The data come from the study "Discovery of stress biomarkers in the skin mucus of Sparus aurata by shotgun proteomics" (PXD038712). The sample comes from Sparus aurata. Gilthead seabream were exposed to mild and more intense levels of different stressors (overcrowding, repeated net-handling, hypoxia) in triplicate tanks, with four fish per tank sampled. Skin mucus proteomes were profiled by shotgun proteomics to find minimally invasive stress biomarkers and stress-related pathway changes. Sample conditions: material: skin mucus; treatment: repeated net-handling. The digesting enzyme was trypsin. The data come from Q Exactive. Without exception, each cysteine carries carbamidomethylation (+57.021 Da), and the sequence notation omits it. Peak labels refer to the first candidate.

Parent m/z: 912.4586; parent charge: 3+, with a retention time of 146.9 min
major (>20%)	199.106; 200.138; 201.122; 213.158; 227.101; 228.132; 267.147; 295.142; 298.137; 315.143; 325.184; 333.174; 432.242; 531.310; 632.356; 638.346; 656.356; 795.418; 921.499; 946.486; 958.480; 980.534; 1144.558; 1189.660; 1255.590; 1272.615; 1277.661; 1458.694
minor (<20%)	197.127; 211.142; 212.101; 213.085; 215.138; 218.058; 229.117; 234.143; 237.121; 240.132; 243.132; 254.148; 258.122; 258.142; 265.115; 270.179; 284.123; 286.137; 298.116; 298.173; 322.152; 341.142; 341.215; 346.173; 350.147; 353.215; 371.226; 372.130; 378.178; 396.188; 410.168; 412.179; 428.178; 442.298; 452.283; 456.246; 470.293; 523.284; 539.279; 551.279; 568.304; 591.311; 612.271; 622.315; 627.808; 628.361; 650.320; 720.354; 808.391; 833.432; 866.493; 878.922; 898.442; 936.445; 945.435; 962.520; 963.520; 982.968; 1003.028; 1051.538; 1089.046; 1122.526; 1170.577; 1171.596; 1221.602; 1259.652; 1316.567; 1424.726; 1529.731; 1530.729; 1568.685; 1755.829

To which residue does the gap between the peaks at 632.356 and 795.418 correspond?
Peak-to-peak difference 163.062; matches tyrosine (Y), residue mass 163.063.

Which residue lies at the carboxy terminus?
Lysine, K.

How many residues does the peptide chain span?
The peptide is 24 residues long.

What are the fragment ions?
m/z 333.174: y3 +GEK
m/z 432.242: y4 +V
m/z 531.310: y5 +V
m/z 632.356: y6 +T
m/z 795.418: y7 +Y
m/z 958.480: y8 +Y
m/z 1144.558: y9 +W
m/z 1272.615: y10 +Q
m/z 1458.694: y11 +W
m/z 1529.731: y12 +A
m/z 1755.829: y14 +PE
m/z 213.158: b2 +VL
m/z 270.179: b3 +G
m/z 371.226: b4 +T
m/z 470.293: b5 +V
m/z 656.356: b7 +GE
m/z 866.493: b9 +PI
m/z 980.534: b10 +N
m/z 1277.661: b13 +PEA
m/z 258.142: y2-H2O
m/z 1255.590: y10-NH3
m/z 627.808: y10-H2O^2
m/z 982.968: y16-H2O^2
m/z 353.215: b4-H2O
m/z 452.283: b5-H2O
m/z 638.346: b7-H2O
m/z 962.520: b10-H2O
m/z 1259.652: b13-H2O
m/z 442.298: a5
m/z 628.361: a7
m/z 199.106: int. EP-CO
m/z 200.138: int. IN-CO
m/z 201.122: int. TV
m/z 211.142: int. PI
m/z 212.101: int. NP
m/z 227.101: int. EP
m/z 228.132: int. IN
m/z 237.121: int. YT-CO
m/z 258.122: int. AW
m/z 265.115: int. YT
m/z 284.123: int. GEP
m/z 286.137: int. VGE
m/z 298.137: int. PEA
m/z 315.143: int. WQ
m/z 322.152: int. WY-CO
m/z 325.184: int. PIN
m/z 341.142: int. NPE
m/z 350.147: int. WY
m/z 410.168: int. YYT-H2O
m/z 412.179: int. NPEA
m/z 428.178: int. YYT
m/z 551.279: int. PINPE
m/z 612.271: int. PEAWQ
m/z 622.315: int. PINPEA
m/z 1530.729: y12 iso1

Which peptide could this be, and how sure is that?
VLGTVGEPINPEAWQWYYTVVGEK (confident)

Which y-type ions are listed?
y3, y4, y5, y6, y7, y8, y9, y10, y11, y12 and y14.

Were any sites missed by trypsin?
Zero missed sites.

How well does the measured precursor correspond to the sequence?
Compared with the calculated m/z (912.4620), the error amounts to -3.8 ppm.

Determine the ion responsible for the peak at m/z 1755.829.
The peak at m/z 1755.829 comes from y14, that is, the last 14 residues (PEAWQWYYTVVGEK), charge 1+.